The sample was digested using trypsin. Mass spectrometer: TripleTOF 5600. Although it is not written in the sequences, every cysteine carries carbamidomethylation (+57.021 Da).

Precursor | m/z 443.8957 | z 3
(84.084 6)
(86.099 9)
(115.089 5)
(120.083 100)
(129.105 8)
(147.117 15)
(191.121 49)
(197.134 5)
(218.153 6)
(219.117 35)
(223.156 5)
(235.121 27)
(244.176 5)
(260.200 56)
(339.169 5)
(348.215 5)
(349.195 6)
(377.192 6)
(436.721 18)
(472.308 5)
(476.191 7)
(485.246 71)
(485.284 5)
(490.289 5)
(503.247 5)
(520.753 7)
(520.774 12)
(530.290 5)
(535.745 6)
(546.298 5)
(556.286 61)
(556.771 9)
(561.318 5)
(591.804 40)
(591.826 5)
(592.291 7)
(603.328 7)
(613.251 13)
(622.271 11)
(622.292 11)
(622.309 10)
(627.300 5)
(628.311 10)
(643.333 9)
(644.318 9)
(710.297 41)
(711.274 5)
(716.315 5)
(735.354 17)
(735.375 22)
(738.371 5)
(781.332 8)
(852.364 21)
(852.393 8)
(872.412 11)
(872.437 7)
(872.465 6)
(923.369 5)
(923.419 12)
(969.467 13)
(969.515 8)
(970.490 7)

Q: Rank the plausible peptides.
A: FAAAPHICSDLK [99%]

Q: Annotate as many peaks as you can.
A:
86.099  L/I immonium
120.083  F immonium
129.105  y1-H2O
191.121  a2
219.117  b2
235.121  int PH
260.200  y2
436.721  y7++
485.246  y8++
520.774  y9++
535.745  b10++
556.286  y10++
591.804  y11++
592.291  b11++
622.292  y5
710.297  int PHICSD
735.375  y6
872.437  y7

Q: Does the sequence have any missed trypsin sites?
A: None present.

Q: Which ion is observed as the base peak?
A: Ion F immonium is the peak at m/z 120.083: the immonium ion of phenylalanine.

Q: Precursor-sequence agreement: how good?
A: The m/z should be 443.8922 in theory, so the error is +7.9 ppm.